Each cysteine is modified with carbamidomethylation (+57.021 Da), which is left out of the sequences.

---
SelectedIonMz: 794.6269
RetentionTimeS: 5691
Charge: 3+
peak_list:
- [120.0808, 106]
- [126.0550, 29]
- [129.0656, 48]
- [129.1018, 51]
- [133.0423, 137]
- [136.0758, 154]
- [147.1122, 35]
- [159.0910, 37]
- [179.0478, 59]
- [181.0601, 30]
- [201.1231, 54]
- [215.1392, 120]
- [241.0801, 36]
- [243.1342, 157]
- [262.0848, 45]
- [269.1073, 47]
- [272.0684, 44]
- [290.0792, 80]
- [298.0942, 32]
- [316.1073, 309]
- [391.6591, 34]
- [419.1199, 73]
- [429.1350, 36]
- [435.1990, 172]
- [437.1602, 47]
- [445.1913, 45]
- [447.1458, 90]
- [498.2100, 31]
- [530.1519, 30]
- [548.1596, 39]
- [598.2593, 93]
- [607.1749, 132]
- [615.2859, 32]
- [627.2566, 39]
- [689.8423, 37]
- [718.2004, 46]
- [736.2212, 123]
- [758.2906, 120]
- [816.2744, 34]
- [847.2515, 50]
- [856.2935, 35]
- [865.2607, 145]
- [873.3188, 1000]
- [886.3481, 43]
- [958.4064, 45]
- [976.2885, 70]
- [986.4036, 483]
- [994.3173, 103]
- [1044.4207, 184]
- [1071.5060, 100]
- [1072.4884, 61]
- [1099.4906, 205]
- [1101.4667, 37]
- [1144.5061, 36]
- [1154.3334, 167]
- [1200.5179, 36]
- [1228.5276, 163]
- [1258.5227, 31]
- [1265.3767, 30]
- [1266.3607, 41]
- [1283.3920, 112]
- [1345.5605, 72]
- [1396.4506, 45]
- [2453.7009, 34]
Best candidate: RYDYCDILECEEECMHC
ID confidence: 99%
Other candidates: n/a
Molecular formula: C95H140N26O36S5; Calculated monoisotopic mass: 2380.8527 Da; Precursor mass error: +2.6 ppm; Bond coverage: 14 of 16; Protein match: Plasminogen (PLG, P00747); Position in protein: 172-188; Species: Homo sapiens; Stretches of unproven order: R1-D3
Peak annotations:
b6	873.3188
b7	986.4036
y2	316.1073
b8	1099.4906
b3	435.1990
y8	1154.3334
b9	1228.5276
LE internal	243.1342
Y immonium	136.0758
y6	865.2607
C(cam) immonium	133.0423
y4	607.1749
y5	736.2212
b5	758.2906
LE-CO internal	215.1392
y9	1283.3920
y7	994.3173
b4	598.2593
y3	447.1458
EC internal	290.0792
ECE internal	419.1199
y7-H2O	976.2885
y1	179.0478
y6-H2O	847.2515
b6^2+	437.1602
MH internal	269.1073
y5-H2O	718.2004
EC-CO internal	262.0848
a7	958.4064
y10	1396.4506
EC-H2O internal	272.0684
y3-H2O	429.1350
b6-NH3	856.2935
y2-H2O	298.0942
y9-H2O	1265.3767

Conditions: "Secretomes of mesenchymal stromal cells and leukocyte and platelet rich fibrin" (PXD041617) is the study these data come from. Taxon: Homo sapiens. Conditioned media (48 h supplement-free culture or L-PRF), 3 kDa ultrafiltration, BCA assay, 10 µg protein trypsin digested; 0.5 µg peptides on Ultimate 3000 nano-LC with Orbitrap Exploris 480, label-free quantitation. Sample details: material: L-PRF conditioned medium; extract: conditioned medium, 3 kDa ultrafiltration. The protease here was trypsin. Precursors were fragmented using HCD.